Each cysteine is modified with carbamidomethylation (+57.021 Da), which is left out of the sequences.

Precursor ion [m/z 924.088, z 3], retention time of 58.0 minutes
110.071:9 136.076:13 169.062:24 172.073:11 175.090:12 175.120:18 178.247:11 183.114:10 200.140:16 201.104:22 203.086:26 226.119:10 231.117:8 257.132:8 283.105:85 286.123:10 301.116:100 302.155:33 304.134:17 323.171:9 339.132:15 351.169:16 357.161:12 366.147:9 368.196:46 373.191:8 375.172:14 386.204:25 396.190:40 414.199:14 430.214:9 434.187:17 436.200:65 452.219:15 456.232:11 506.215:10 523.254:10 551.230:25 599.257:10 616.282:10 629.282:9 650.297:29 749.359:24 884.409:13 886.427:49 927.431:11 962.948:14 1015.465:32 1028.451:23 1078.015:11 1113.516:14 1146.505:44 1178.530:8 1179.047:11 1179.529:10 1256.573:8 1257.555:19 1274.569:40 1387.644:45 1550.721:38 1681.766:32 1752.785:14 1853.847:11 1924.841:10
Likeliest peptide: EGNIMAVMATAMYLQMEHVVDTCR (prob. 99%)
Mods: only the fixed ones | Monoisotopic mass: 2769.2417 Da | Intensity explained: 80% | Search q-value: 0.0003 | Protein match: B-cell lymphoma 6 protein (BCL6, P41182) | Position in protein: 99-122 | Taxon: Homo sapiens
What each peak is: 175.120 y1; 436.200 y3; 551.230 y4; 650.297 y5; 749.359 y6; 886.427 y7; 1015.465 y8; 1146.505 y9; 1274.569 y10; 1387.644 y11; 1550.721 y12; 1681.766 y13; 1752.785 y14; 1853.847 y15; 927.431 y15++; 1924.841 y16; 962.948 y16++; 1028.451 y17++; 1078.015 y18++; 1113.516 y19++; 1179.047 y20++; 301.116 b3; 414.199 b4; 616.282 b6; 1256.573 y10-H2O; 1257.555 y10-NH3; 629.282 y10-NH3++; 169.062 b2-H2O; 283.105 b3-H2O; 396.190 b4-H2O; 599.257 b6-NH3; 386.204 a4; 172.073 int. GN; 175.090 int. MA-CO; 203.086 int. MA; 231.117 int. VM; 286.123 int. MAT-H2O; 302.155 int. MAV; 304.134 int. MAT; 366.147 int. AMY; 373.191 int. LQM; 375.172 int. MATA; 430.214 int. NIMA; 110.071 immonium H; 136.076 immonium Y

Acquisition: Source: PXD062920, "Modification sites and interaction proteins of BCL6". The sample is from Homo sapiens. Conditions of this sample: material: BCL6 immunocomplex gel band; extract: BCL6 immunoprecipitation, in-gel trypsin digest; treatment: bait: BCL6. Digestion enzyme: trypsin. Tandem mass spectra were obtained on Orbitrap Fusion Lumos by means of HCD fragmentation.